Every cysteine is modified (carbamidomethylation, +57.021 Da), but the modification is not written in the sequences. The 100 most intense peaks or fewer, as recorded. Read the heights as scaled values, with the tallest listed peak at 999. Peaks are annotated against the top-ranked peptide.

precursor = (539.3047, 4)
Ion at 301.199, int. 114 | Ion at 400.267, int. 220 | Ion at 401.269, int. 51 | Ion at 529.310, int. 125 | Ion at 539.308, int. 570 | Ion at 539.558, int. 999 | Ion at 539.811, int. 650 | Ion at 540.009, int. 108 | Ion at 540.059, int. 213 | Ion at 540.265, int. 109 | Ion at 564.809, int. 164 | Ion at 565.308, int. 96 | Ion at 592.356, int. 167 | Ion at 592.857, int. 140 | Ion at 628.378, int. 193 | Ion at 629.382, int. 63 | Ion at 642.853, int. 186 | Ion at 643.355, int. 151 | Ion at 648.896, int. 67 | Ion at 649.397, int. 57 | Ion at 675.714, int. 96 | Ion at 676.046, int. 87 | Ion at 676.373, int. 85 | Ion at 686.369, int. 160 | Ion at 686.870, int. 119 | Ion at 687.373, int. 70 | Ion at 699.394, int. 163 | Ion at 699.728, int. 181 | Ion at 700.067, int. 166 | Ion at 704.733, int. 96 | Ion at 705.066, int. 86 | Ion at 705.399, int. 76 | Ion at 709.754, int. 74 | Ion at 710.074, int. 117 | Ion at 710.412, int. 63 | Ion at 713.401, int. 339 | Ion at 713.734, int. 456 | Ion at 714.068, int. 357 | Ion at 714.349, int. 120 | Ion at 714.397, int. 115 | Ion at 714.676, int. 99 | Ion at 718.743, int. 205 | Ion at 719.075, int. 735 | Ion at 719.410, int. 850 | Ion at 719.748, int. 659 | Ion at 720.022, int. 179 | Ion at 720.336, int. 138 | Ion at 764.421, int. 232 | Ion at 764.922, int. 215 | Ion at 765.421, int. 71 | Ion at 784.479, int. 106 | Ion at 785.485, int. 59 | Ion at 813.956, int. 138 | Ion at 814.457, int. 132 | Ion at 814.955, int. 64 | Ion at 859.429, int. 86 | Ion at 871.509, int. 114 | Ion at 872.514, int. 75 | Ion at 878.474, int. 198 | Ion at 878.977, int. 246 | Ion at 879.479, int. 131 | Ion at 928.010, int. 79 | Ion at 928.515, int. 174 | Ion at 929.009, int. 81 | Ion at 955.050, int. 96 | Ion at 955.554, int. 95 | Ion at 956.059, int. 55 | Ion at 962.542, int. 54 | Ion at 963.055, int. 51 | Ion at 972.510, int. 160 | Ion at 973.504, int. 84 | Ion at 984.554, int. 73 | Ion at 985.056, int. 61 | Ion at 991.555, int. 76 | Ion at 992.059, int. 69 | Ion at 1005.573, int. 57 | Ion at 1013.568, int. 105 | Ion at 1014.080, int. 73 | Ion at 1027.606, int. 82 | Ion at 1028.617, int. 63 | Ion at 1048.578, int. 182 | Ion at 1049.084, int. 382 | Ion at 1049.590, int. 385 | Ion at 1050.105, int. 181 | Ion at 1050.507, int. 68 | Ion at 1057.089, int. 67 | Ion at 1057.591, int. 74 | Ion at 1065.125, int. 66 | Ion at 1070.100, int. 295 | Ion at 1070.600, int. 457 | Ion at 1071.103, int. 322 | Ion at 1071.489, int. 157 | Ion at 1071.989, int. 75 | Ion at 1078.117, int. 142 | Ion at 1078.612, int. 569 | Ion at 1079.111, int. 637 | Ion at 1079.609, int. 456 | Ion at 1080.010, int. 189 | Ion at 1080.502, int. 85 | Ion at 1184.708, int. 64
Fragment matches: 301.199 -> z3, 400.267 -> z4, 529.310 -> z5, 628.378 -> z6, 784.479 -> z7, 871.509 -> z8, 1027.606 -> z10, 592.356 -> z11++, 648.896 -> z12++, 859.429 -> c8, 972.510 -> c9, 564.809 -> c10++, 642.853 -> c12++, 686.369 -> c13++, 764.421 -> c14++, 813.956 -> c15++, 878.474 -> c16++, 928.010 -> c17++, 984.554 -> c18++, 675.714 -> c19+++, 629.382 -> z6+H, 785.485 -> z7+H, 872.514 -> z8+H, 1184.708 -> z11+H, 539.308 -> precursor++++, 401.269 -> z4 isotope, 539.558 -> precursor++++ isotope, 539.811 -> precursor++++ 2nd isotope, 540.059 -> precursor++++ 3rd isotope, 565.308 -> c10++ isotope, 592.857 -> z11++ isotope, 643.355 -> c12++ isotope, 649.397 -> z12++ isotope, 676.046 -> c19+++ isotope, 686.870 -> c13++ isotope, 687.373 -> c13++ 2nd isotope, 764.922 -> c14++ isotope, 765.421 -> c14++ 2nd isotope, 814.457 -> c15++ isotope, 814.955 -> c15++ 2nd isotope, 878.977 -> c16++ isotope, 879.479 -> c16++ 2nd isotope, 928.515 -> c17++ isotope, 929.009 -> c17++ 2nd isotope, 985.056 -> c18++ isotope, 1028.617 -> z10 isotope
Best candidate: (+42.01)-STEASARPLRVGSRVEVIGK [99%]
PTMs: acetylation on the N-terminus
Elemental formula: C91H160N30O30
Error: -0.9 ppm
Source protein: Dynactin subunit 1 (Dctn1, O08788)
Location: 19-38
Species: Mus musculus
Residues the ladder does not order: S1-P8, V11-G12

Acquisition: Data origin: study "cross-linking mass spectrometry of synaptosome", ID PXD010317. Organism(s): Mus musculus. The sample: run type: fraction series; strain: C57BL/6; material: hippocampus; extract: synaptosome fraction; treatment: DSSO cross-linking; fraction: SCX fraction 18. Digested with trypsin. The spectra come from LTQ Orbitrap Elite, and fragmentation was by ETD.